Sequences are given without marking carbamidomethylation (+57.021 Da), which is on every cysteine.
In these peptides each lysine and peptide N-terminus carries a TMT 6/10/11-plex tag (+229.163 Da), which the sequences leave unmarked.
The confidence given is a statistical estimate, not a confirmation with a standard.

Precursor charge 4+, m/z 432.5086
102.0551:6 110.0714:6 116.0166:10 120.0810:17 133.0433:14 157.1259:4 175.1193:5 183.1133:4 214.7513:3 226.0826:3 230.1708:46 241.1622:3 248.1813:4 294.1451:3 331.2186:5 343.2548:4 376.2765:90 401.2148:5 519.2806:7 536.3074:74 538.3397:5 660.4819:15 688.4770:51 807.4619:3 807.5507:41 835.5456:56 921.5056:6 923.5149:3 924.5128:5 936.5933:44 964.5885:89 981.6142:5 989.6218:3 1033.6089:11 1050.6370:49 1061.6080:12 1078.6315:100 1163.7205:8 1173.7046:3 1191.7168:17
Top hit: TKFENLCK - 99%
Theoretical neutral mass: 1726.0056 Da
Precursor error: -0.2 ppm
Bond coverage: 7 of 7
Measured neutral mass: 1726.005 Da
Order not shown by the fragments: none
What each peak is: Imm-E at 102.0551, Imm-F at 120.0810, Imm-C(cam) at 133.0433, intact tag at 230.1708, b1+ at 331.2186, y1+ at 376.2765, y2-NH3+ at 519.2806, y2+ at 536.3074, a2+ at 660.4819, b2+ at 688.4770, a3+ at 807.5507, b3+ at 835.5456, a4+ at 936.5933, b4+ at 964.5885, a5+ at 1050.6370, b5-NH3+ at 1061.6080, b5+ at 1078.6315, a6+ at 1163.7205, b6-H2O+ at 1173.7046, b6+ at 1191.7168

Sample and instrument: Sample origin: Homo sapiens. Recorded for this sample: strain: iPSC line with NKX2-1 GFP and SFTPC tdTomato reporters; material: iPSC-derived alveolar epithelial type 2 cells; genotype: doxycycline-inducible KRAS G12D in AAVS1; extract: whole proteome; tmt mix: doxycycline vs vehicle. Peptides were produced with trypsin as the protease. The instrument was Q Exactive HF-X. Note that fragments of known charge are reported as if singly charged.